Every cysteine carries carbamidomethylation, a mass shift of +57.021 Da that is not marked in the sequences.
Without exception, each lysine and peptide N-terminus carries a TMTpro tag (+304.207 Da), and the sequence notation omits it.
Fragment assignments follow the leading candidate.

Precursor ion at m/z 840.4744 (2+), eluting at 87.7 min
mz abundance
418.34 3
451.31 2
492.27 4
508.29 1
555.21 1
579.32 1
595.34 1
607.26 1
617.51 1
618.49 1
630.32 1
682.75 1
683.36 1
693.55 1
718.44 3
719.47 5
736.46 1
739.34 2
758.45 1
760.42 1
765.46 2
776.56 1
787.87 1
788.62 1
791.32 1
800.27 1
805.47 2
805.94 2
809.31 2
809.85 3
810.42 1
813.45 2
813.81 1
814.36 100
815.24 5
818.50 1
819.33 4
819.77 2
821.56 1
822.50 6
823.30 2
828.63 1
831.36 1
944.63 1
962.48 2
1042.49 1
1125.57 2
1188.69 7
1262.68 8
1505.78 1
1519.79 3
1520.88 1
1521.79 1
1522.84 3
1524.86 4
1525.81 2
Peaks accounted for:
y4: 492.27
y9: 1125.57
y10: 1262.68
b1: 418.34
b3: 718.44
b7: 1188.69
y6-NH3: 719.47
Proposed sequence: LHYLIEDAFVR
Estimated confidence: high, 99%
Formula: C73[13C]7H123N17[15N]2O20
Calculated monoisotopic mass: 1678.9367 Da
Precursor error: -1.5 ppm
Intensity explained: 15%
Cleavages seen: 4 of 10
Protein: Putative prolyl aminopeptidase (KY5_0794c, A0A291Q2I3)
Precursor neutral mass: 1678.934 Da
Order not fixed by the main ion series: L4-D7, A8-R11

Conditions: Sample origin: Streptomyces formicae. Recorded for this sample: material: whole-cell biomass; medium: SFM agar; time: 5 days growth. The protein sample was treated with trypsin for digestion. Acquisition details: instrument Orbitrap Eclipse, fragmentation CID. Low-resolution MS/MS; allow 0.5 m/z on fragment masses.